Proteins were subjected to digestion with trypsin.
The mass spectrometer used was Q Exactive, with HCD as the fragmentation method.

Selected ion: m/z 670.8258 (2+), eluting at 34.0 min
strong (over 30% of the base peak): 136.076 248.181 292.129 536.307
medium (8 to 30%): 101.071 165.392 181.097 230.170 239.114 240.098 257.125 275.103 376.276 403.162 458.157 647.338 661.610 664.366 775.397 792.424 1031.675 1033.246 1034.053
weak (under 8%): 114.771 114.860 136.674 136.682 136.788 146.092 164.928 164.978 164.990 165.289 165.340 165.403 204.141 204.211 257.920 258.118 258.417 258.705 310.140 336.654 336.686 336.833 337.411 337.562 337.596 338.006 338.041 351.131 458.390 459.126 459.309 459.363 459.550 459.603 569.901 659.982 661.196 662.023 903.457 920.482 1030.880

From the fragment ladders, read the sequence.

The neutral mass is 1339.637 Da for the 2+ precursor at m/z 670.8258.

Reading the y ions from the C-terminus, with water plus a proton (19.018) as the start:
y1 376.276: +357.258 = K(+229.16)
y2 536.307: +160.031 = C(+57.02)
y3 664.366: +128.059 = Q
y4 792.424: +128.058 = Q
y5 920.482: +128.058 = Q
Remainder from the last y ion to MH+: 420.16 = an unassigned stretch

These singly charged ions give only part of the sequence: {420.16}QQQC[Carbamidomethyl]K[TMT6plex].

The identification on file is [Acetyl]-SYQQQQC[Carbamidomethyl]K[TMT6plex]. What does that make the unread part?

420.16 Da is [Acetyl]-SYQ, whose residues add up to 420.164.
Its calculated mass is 1339.639 Da, and the precursor gives 1339.637.

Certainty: 0.99
Assignments: immonium Q at 101.071; immonium Y at 136.076; tag ion at 230.170; b_2-H2O at 275.103; y_1 at 376.276; b_3-H2O at 403.162; y_2 at 536.307; y_3-NH3 at 647.338; y_3 at 664.366; y_4-NH3 at 775.397; y_4 at 792.424; y_5-NH3 at 903.457; y_5 at 920.482